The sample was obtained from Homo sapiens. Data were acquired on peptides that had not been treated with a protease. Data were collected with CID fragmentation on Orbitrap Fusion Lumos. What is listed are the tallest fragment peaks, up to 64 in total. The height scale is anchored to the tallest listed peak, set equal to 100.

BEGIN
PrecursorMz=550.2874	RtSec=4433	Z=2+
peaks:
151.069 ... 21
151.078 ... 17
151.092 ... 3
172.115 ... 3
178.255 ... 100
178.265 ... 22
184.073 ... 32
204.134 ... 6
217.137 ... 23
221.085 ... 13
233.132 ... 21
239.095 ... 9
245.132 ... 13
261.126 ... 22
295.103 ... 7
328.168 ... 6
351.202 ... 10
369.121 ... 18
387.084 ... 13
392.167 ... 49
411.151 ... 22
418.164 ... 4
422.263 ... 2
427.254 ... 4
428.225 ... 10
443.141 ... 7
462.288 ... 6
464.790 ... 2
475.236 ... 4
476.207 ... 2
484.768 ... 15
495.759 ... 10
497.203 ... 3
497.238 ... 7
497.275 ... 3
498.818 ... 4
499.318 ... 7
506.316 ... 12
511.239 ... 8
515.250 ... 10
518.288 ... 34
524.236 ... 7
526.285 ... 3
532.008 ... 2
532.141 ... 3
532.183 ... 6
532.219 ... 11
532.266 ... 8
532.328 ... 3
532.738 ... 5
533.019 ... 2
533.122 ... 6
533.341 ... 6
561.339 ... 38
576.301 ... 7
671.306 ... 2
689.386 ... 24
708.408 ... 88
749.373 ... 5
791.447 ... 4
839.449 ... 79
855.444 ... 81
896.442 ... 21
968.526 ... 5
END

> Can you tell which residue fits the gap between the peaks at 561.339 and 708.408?
The difference is 147.069, which corresponds to phenylalanine (F), residue mass 147.068.

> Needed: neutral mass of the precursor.
The neutral mass is 1098.560 Da, from (m/z − 1.00728) × 2.

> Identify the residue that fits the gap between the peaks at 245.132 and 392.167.
Difference 147.035, in line with methionine (M) with oxidation (residue mass 147.035).

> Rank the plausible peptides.
MIM(ox)FPLFGK
Conf.: 0.99

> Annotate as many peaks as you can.
204.134,y2
217.137,a2
245.132,b2
328.168,b3-CH4SO
351.202,y3
392.167,b3
428.225,y7^2
475.236,b4-CH4SO
484.768,y8^2
518.288,precursor-CH4SO^2
561.339,y5
708.408,y6
749.373,b6
791.447,y7-CH4SO
855.444,y7
896.442,b7
968.526,y8
Likely interfering peptide: ISDLFIDNY/2 at m/z 550.27, with y3 411.151, y4 524.236, b5 576.301, y5 671.306, b6 689.386